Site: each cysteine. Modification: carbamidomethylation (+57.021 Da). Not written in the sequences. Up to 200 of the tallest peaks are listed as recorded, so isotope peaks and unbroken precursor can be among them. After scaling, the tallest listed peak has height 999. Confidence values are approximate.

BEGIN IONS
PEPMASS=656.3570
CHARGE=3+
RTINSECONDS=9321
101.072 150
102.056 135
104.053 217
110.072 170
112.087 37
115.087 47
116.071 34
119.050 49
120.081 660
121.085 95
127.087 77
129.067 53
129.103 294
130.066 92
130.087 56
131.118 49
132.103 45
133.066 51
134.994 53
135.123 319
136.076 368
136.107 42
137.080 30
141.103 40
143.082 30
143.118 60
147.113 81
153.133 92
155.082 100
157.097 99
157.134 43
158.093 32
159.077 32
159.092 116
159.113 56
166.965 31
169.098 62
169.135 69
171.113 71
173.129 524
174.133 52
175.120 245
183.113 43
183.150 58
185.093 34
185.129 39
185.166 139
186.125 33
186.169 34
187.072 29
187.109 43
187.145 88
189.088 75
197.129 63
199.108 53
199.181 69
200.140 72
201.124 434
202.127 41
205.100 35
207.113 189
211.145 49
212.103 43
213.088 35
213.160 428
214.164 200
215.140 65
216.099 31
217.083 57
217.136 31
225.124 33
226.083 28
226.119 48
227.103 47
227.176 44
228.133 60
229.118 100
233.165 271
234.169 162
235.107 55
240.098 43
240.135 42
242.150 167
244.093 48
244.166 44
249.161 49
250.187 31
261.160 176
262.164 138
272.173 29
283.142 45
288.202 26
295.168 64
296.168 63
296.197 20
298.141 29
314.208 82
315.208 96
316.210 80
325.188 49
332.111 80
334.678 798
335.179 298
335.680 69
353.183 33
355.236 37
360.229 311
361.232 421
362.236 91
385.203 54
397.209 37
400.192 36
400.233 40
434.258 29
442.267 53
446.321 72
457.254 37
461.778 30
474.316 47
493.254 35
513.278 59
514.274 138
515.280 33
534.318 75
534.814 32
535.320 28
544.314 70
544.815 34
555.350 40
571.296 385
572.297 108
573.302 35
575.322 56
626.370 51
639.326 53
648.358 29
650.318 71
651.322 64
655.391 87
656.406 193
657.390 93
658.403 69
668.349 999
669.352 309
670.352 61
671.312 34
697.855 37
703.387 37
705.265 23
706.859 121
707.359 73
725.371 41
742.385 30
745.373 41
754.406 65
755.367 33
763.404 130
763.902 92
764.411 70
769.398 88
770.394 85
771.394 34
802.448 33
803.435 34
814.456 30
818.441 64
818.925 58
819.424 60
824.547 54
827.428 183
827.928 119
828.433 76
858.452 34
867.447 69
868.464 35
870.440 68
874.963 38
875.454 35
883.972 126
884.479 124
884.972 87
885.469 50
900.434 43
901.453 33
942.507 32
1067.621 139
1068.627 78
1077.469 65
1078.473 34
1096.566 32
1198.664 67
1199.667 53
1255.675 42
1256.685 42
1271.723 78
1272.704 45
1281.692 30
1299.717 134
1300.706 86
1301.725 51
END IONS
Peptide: SLLQILRQDMTPGGGPGAR
Probability: 99%
Modified residues: none; Calculated monoisotopic mass: 1966.0418 Da; Error: +3.7 ppm; Matched intensity: 41%; Backbone bonds with an ion: 13 of 18; From protein: Low-density lipoprotein receptor-related protein 10 (LRP10, Q7Z4F1); Observed mass: 1966.049 Da
Marked peaks: imm Q 101.072 | imm M 104.053 | imm R-NH3 112.087 | y1-NH3 158.093 | a2 173.129 | a2 13C 174.133 | y1 175.120 | b2-H2O 183.113 | b2 201.124 | b2 13C 202.127 | int PGG 212.103 | int PGA 226.119 | int GPGA 283.142 | b3-H2O 296.197 | b3 314.208 | y8 2+ 334.678 | y8 2+ 13C 335.179 | y8 2+ 13C2 335.680 | int LLQ 355.236 | y9 2+ 385.203 | int RQD 400.192 | y4 400.233 | b4 442.267 | y5 457.254 | int LRQD 513.278 | y6 514.274 | y6 13C 515.280 | b9 2+ 534.318 | b5 555.350 | y7 571.296 | y7 13C 572.297 | y7 13C2 573.302 | y13 2+ 650.318 | y8 668.349 | y8 13C 669.352 | y8 13C2 670.352 | y14-H2O 2+ 697.855 | y14 2+ 706.859 | y14 2+ 13C 707.359 | y15 2+ 763.404 | y15 2+ 13C 763.902 | y9 769.398 | y16-NH3 2+ 818.925 | y16-NH3 2+ 13C 819.424 | y16 2+ 827.428 | y16 2+ 13C 827.928 | y16 2+ 13C2 828.433 | y17-H2O 2+ 874.963 | y17-NH3 2+ 875.454 | y17 2+ 883.972 | y17 2+ 13C 884.479 | y10 900.434 | b9 1067.621 | b9 13C 1068.627 | b10 1198.664 | b10 13C 1199.667 | a11 1271.723 | b11-H2O 1281.692 | b11 1299.717

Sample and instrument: Biological source: Homo sapiens. For digestion, trypsin was used. Method used for fragmentation: HCD.